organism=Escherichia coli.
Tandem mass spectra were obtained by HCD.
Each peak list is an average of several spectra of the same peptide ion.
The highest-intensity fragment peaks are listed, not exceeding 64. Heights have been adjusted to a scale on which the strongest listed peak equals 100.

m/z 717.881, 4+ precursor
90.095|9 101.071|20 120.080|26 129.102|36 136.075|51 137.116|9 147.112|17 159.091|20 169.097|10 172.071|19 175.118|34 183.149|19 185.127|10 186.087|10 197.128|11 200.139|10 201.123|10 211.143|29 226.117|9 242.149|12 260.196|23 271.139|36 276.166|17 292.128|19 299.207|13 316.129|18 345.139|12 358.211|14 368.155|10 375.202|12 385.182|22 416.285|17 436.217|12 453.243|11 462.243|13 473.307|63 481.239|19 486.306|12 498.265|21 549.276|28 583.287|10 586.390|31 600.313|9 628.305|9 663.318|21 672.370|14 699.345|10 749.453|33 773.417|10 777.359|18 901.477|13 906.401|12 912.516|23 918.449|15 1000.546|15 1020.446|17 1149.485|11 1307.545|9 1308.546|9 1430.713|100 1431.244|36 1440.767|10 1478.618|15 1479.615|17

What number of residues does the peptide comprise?
27 residues in total.

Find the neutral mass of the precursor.
Computed: 2867.495 Da. Method: (m/z − 1.00728) × 4.

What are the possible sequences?
NGVNLFAGDK[+8.0142]YAGLSEQALYYIGGVIK [0.99]

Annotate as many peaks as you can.
473.307 → y5+
136.075 → Imm-Y
271.139 → b3+
129.102 → y1-H2O+
749.453 → y7+
586.390 → y6+
120.080 → Imm-F
260.196 → y2+
912.516 → y8+
385.182 → b4+
498.265 → b5+
101.071 → Imm-Q
172.071 → b2+
292.128 → int(YAG)
481.239 → b5-NH3+
416.285 → y4+
147.112 → y1+
345.139 → int(SEQ)
375.202 → int(NLF)
242.149 → int(AGL)
368.155 → b4-NH3+
699.345 → b7-NH3+
1440.767 → y13+
628.305 → b6-NH3+

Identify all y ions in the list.
y1, y2, y4, y5, y6, y7, y8 and y13.

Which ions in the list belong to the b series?
b2, b3, b4 and b5.

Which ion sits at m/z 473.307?
The signal at m/z 473.307 is annotated y5+: the last 5 residues (GGVIK), charge 1+.

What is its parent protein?
Glutamine synthetase (glnA, P0A9C5), residues 278 to 304.